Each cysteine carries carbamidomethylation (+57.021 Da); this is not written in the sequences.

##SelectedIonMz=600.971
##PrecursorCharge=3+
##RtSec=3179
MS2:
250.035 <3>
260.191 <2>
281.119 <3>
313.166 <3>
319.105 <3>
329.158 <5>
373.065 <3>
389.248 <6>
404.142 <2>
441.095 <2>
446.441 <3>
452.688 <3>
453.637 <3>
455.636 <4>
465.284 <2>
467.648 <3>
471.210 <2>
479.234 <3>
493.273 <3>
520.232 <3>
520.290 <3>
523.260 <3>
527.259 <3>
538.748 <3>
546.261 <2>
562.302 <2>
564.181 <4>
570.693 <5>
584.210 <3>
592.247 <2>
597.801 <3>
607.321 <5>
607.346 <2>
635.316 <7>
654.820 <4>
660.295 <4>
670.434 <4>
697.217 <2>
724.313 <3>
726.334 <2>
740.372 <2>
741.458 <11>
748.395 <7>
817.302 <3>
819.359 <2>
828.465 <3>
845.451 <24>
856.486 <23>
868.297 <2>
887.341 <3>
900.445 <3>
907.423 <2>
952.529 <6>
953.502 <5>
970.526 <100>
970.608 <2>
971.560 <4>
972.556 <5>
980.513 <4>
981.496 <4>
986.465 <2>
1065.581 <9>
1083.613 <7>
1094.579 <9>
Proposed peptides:
1) HLEINPDHPIMDTLR - 90%
Modifications: none
Formula: C78H125N23O24S
Calculated mass: 1799.8989 Da
Share of listed intensity explained: 17%
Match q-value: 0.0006
Precursor neutral mass: 1799.891 Da
Order not fixed by the main ion series: H1-I4, P6-H8, M11-D12, T13-R15
Explained peaks:
| m/z | ion |
|---|---|
| 389.25 | y3 |
| 465.28 | a4 |
| 493.27 | b4 |
| 527.26 | b9²⁺ |
| 597.80 | y10²⁺ |
| 607.32 | b5 |
| 635.32 | y5 |
| 654.82 | y11²⁺ |
| 748.40 | y6 |
| 845.45 | y7 |

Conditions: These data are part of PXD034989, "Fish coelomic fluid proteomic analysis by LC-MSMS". Cleavage enzyme: trypsin. Spectra from timsTOF Pro.